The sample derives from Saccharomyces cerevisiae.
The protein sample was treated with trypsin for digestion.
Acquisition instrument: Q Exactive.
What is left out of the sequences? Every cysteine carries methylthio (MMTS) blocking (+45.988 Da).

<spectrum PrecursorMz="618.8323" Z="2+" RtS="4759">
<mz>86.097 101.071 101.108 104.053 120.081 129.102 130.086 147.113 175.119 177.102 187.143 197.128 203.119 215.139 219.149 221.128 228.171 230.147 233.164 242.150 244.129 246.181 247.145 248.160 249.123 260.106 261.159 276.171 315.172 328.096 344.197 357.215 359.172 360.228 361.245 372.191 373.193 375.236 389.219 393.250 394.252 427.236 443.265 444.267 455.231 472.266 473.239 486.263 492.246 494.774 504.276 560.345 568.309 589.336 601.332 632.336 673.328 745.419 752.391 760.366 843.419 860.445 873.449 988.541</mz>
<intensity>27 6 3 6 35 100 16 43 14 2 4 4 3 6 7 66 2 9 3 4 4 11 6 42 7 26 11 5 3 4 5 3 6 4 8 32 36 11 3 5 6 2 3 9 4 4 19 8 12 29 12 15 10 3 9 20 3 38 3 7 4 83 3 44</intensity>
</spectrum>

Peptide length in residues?
Length: 10 residues.

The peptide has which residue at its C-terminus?
Residue: arginine (R).

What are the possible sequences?
TFKDLQESLR
Probability correct: 99%

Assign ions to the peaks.
86.097: imm L/I
101.071: imm Q
101.108: imm K
120.081: imm F
175.119: y1
221.128: a2
242.150: int LQ
244.129: int KD
249.123: b2
276.171: int FK
357.215: int KDL
375.236: y3
486.263: y4-H2O
492.246: b4
494.774: y8²⁺
504.276: y4
568.309: y9²⁺
632.336: y5
745.419: y6
843.419: y7-NH3
860.445: y7
988.541: y8

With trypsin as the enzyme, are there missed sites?
The missed-cleavage count is 1, with no cut after K3.